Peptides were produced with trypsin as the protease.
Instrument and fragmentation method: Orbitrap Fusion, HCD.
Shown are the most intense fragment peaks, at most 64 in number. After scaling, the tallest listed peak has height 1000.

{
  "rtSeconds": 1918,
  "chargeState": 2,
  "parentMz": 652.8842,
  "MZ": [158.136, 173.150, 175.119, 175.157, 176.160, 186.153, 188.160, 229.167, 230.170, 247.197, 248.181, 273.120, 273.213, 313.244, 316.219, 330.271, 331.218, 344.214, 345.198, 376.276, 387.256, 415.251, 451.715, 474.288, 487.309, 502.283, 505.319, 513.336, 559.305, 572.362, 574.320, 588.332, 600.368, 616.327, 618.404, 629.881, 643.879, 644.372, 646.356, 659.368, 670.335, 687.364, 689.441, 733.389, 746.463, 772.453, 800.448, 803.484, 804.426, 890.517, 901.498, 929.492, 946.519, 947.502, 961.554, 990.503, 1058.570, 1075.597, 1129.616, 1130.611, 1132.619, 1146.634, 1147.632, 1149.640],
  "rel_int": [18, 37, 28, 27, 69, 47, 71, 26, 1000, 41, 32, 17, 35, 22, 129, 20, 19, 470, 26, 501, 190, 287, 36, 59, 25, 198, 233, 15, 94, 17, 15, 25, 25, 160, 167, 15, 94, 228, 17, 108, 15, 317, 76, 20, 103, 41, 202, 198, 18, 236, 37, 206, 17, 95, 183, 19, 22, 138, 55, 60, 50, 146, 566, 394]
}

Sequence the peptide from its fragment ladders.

Neutral precursor mass: 1303.754 Da, from m/z 652.8842 at charge 2+.

With water plus a proton (19.018) as the starting point, the y ladder from the C-terminus reads:
y1 376.276: +357.258 = K(+229.16)
y2 505.319: +129.043 = E
y3 618.404: +113.085 = L/I
y4 689.441: +71.037 = A
y5 746.463: +57.022 = G
y6 803.484: +57.021 = G
y7 890.517: +87.033 = S
y8 961.554: +71.037 = A
Step from the final y ion to the whole peptide (MH+): 343.21 = N with the terminal +229.16

Beginning at a proton (1.007), read the b ions from the N-terminus:
b1 344.214: +343.207 = N with the terminal +229.16
b2 415.251: +71.037 = A
b3 502.283: +87.032 = S
b4 559.305: +57.022 = G
b5 616.327: +57.022 = G
b6 687.364: +71.037 = A
b7 800.448: +113.084 = L/I
b8 929.492: +129.044 = E
Going from the last b ion to the whole peptide (MH+ minus water): 357.26 = K(+229.16)

Result: [TMT6plex]-NASGGALEK[TMT6plex], 1303.750 Da (calculated). The steps do not tell L from I, so the letters chosen there are not shown by the ladders.

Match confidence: 99%
Peaks accounted for:
  230.170 tag ion
  273.120 internal ASGG
  316.219 a1
  344.214 b1
  376.276 y1
  387.256 a2
  415.251 b2
  474.288 a3
  487.309 y2-H2O
  502.283 b3
  505.319 y2
  559.305 b4
  588.332 a5
  616.327 b5
  618.404 y3
  643.879 parent-H2O²⁺
  644.372 parent-NH3²⁺
  659.368 a6
  670.335 b6-NH3
  687.364 b6
  689.441 y4
  746.463 y5
  772.453 a7
  800.448 b7
  803.484 y6
  890.517 y7
  901.498 a8
  929.492 b8
  961.554 y8